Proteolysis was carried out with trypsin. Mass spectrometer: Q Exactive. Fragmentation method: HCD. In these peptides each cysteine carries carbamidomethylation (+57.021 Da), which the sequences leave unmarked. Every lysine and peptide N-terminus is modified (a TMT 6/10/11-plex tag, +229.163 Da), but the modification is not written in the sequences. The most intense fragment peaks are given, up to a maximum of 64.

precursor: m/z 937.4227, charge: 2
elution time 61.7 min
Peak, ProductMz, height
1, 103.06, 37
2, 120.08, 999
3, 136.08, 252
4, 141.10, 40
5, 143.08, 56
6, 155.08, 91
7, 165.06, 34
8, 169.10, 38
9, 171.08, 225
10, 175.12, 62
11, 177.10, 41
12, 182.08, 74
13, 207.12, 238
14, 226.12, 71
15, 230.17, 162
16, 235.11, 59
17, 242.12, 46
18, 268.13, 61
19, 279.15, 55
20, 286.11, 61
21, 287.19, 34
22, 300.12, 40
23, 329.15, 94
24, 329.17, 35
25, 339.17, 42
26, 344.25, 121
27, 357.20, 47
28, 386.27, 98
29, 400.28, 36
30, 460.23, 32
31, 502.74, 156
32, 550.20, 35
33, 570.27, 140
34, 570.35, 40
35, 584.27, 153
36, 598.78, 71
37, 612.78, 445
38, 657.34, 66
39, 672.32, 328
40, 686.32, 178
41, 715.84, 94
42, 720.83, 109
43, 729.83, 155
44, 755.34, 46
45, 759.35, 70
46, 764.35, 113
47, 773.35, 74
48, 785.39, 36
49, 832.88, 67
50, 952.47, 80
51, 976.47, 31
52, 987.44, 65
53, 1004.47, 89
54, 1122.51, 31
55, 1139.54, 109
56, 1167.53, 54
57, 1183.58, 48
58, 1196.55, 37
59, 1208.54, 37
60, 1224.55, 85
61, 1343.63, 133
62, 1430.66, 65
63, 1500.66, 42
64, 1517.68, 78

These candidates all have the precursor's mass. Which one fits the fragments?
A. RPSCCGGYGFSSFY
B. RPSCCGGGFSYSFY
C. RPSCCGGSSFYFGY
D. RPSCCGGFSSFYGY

Answer A: RPSCCGGYGFSSFY. Matches (b and y ions) = 12 for A, 9 for B, 5 for C and 5 for D.

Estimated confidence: very strong
Explained peaks: 120.08 -> F immonium, 136.08 -> Y immonium, 182.08 -> y1, 207.12 -> FS-28 internal, 230.17 -> intact tag, 235.11 -> FS internal, 329.15 -> y2, 386.27 -> b1, 502.74 -> b7(2+), 584.27 -> b8(2+), 612.78 -> b9(2+), 686.32 -> b10(2+), 720.83 -> b11-18(2+), 729.83 -> b11(2+), 764.35 -> b12-18(2+), 773.35 -> b12(2+), 976.47 -> a7, 987.44 -> b7-17, 1004.47 -> b7, 1139.54 -> a8, 1167.53 -> b8, 1196.55 -> a9, 1224.55 -> b9